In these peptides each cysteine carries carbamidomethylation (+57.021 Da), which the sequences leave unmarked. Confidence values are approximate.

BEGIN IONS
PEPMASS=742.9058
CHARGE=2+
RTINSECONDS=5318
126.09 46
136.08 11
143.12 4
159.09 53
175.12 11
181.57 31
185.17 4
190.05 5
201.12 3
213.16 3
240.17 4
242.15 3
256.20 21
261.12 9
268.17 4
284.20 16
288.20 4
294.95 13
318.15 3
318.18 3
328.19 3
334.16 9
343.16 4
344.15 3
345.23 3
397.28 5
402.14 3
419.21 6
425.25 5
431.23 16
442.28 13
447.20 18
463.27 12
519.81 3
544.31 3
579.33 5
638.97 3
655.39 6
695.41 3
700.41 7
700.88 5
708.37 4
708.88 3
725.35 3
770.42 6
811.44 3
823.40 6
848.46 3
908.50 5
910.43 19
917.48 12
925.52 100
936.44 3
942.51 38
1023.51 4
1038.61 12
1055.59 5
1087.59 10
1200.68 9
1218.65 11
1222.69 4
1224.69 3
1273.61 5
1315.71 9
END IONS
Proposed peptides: {"[Acetyl]-AFWLPQNIQK[Acetyl]R": "confident, 99%"}
Molecular formula: C70H105N19O17; Calculated mass: 1483.7936 Da; Explained intensity: 45%; Backbone bonds with an ion: 6 of 10; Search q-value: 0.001; Source protein: Autophagy-related protein 2 (ATG2, P53855); Residues: 2-12; Organism: Saccharomyces cerevisiae
Identified fragments: Imm-K(ac)-NH3 126.09, Imm-K(ac) 143.12, Imm-W 159.09, y1 175.12, b2 261.12, y2 345.23, a3 419.21, b3 447.20, y7²⁺ 463.27, y8²⁺ 519.81, y5 700.41, y6-NH3 811.44, y7-NH3 908.50, y7 925.52, y8 1038.61, y9 1224.69

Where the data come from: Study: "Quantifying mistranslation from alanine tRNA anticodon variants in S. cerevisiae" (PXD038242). The analysed material came from Saccharomyces cerevisiae. Digestion was done with trypsin. Mass spectrometer Orbitrap Eclipse, fragmentation HCD.